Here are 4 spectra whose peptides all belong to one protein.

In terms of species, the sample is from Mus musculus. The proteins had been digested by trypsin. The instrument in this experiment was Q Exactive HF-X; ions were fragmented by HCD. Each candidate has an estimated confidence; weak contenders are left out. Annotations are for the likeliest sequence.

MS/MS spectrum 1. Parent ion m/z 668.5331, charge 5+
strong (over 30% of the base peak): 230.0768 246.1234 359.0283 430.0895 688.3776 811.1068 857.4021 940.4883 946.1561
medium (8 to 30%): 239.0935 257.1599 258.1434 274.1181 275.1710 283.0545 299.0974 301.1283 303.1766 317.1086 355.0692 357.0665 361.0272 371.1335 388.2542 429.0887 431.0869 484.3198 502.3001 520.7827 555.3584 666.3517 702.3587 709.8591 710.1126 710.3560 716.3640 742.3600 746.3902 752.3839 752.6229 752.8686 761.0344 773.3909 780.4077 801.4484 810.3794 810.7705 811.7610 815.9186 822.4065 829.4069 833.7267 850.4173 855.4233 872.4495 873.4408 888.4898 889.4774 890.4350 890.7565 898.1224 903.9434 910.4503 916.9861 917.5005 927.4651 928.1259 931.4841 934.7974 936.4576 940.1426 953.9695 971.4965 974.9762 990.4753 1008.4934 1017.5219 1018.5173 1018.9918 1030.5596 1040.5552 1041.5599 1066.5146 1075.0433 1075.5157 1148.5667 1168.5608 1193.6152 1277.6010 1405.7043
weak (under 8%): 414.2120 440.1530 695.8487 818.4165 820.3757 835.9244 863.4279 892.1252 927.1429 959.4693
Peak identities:
- 688.3776: y5
- 946.1561: y24³⁺
- 230.0768: b2
- 811.1068: y20³⁺+i
- 502.3001: y4
- 888.4898: y7
- 810.7705: y20³⁺
- 903.9434: y14²⁺
- 299.0974: b3-H2O
- 801.4484: y6
- 317.1086: b3
- 1277.6010: y10
- 898.1224: y22³⁺
- 1075.5157: y27³⁺
- 275.1710: y2
- 258.1434: y2-NH3
- 388.2542: y3
- 1017.5219: y8
- 822.4065: y13²⁺
- 257.1599: y2-H2O
- 1148.5667: y9
- 1405.7043: y11
- 414.2120: int IWN
- 927.1429: y23³⁺
ID: NDSWGSFDLRAAIVYHTKEMESIWNLQK
How sure: 99%

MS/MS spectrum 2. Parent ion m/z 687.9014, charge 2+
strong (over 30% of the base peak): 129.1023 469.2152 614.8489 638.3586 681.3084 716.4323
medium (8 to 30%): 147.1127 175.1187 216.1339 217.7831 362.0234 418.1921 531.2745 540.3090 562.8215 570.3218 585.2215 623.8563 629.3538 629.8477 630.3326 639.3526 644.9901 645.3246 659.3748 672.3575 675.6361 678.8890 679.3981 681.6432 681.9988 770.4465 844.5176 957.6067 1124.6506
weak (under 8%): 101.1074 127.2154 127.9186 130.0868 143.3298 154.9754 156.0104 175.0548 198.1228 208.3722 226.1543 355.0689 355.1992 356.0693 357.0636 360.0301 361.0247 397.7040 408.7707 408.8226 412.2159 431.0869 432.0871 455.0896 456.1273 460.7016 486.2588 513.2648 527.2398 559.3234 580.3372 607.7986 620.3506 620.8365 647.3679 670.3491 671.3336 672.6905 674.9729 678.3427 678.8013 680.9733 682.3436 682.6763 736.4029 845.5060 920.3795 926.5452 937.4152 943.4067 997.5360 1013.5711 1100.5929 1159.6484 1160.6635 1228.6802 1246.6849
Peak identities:
- 129.1023: y1-H2O
- 716.4323: y7
- 614.8489: b12²⁺
- 623.8563: y12²⁺
- 679.3981: parent-NH3²⁺
- 659.3748: b6
- 418.1921: b4
- 678.8890: parent-H2O²⁺
- 531.2745: b5
- 844.5176: y8
- 957.6067: y9
- 147.1127: y1
- 216.1339: b2
- 570.3218: int PGLSSK
- 1246.6849: y12
- 580.3372: y11²⁺
- 1013.5711: b10
- 1159.6484: y11
- 1100.5929: b11
- 1228.6802: b12
- 355.1992: int PGLS
- 513.2648: b5-H2O
- 130.0868: y1-NH3
- 926.5452: b9
- 101.1074: a1
- 198.1228: b2-H2O
ID: KSSDIKPGLSSKK
How sure: 99%

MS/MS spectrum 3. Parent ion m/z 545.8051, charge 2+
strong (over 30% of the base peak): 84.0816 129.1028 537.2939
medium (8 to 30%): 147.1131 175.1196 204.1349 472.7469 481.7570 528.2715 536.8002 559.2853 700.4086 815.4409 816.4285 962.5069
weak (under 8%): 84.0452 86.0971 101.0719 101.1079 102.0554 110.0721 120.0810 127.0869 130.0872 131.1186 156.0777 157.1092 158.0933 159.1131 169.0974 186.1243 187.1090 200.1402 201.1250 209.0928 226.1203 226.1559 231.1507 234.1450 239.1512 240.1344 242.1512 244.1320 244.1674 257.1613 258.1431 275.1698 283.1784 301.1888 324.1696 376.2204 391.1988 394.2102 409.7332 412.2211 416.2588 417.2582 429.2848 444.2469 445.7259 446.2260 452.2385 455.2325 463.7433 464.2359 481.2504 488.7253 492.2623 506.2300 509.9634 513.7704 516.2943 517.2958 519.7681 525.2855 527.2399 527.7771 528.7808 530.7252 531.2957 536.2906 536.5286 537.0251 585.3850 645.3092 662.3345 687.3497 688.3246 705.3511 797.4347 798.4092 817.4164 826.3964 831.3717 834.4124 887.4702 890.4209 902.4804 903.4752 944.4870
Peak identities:
- 129.1028: y1-H2O
- 84.0816: imm(K-NH3)
- 537.2939: parent-NH3²⁺
- 536.8002: parent-H2O²⁺
- 962.5069: y8
- 481.7570: y8²⁺
- 147.1131: y1
- 700.4086: y6
- 815.4409: y7
- 472.7469: b8²⁺
- 204.1349: y2
- 585.3850: y5
- 130.0872: y1-NH3
- 463.7433: b8-H2O²⁺
- 101.1079: a1
- 391.1988: b3
- 186.1243: y2-H2O
- 464.2359: b8-NH3²⁺
- 944.4870: b8
- 506.2300: b4
- 283.1784: int PKG
- 429.2848: y4
- 187.1090: y2-NH3
- 444.2469: b7²⁺
- 887.4702: b7
- 662.3345: b5
- 798.4092: y7-NH3
- 797.4347: y7-H2O
- 120.0810: imm(F)
- 645.3092: b5-NH3
ID: KFDDRPKGK
How sure: 99%

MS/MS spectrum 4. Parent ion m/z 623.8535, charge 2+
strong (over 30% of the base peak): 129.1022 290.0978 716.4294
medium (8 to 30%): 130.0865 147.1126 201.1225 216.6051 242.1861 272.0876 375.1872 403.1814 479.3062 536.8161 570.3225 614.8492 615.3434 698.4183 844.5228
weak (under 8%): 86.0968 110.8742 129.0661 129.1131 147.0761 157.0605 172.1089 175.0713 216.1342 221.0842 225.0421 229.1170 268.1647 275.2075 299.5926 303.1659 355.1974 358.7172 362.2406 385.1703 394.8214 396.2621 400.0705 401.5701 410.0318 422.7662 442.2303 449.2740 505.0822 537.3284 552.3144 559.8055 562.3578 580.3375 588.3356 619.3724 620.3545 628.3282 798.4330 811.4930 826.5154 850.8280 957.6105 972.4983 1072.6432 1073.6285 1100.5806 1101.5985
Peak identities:
- 716.4294: y7
- 129.1022: y1-H2O
- 290.0978: b3
- 844.5228: y8
- 375.1872: a4
- 570.3225: int PGLSSK
- 272.0876: b3-H2O
- 147.1126: y1
- 403.1814: b4
- 479.3062: y9²⁺
- 698.4183: y7-H2O
- 614.8492: parent-H2O²⁺
- 242.1861: int IK
- 130.0865: y1-NH3
- 201.1225: int LS
- 536.8161: y10²⁺
- 615.3434: parent-NH3²⁺
- 86.0968: imm(L/I)
- 175.0713: b2
- 580.3375: y11²⁺
- 449.2740: y4
- 147.0761: a2
- 275.2075: y2
- 216.1342: int SK
- 362.2406: y3
- 619.3724: y6
- 422.7662: y8²⁺
- 1100.5806: b11
- 972.4983: b10
- 157.0605: b2-H2O
- 1072.6432: y10
- 442.2303: int PGLSS
- 957.6105: y9
- 826.5154: y8-H2O
- 396.2621: int IKPG
- 355.1974: int PGLS
- 628.3282: b6
- 798.4330: b8
- 358.7172: y7²⁺
- 303.1659: int SSK
- 385.1703: b4-H2O
- 268.1647: int PGL
- 562.3578: y5
- 229.1170: int DI
ID: SSDIKPGLSSKK
How sure: 99%

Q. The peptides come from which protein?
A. FMR1-interacting protein NUFIP2 (Nufip2, Q5F2E7).

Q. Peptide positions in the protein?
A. KSSDIKPGLSSKK (302-314), SSDIKPGLSSKK (303-314), KFDDRPKGK (314-322), NDSWGSFDLRAAIVYHTKEMESIWNLQK (647-674).

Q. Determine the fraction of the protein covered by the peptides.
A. Residues covered: 49; residues in the protein: 692; coverage: 7%.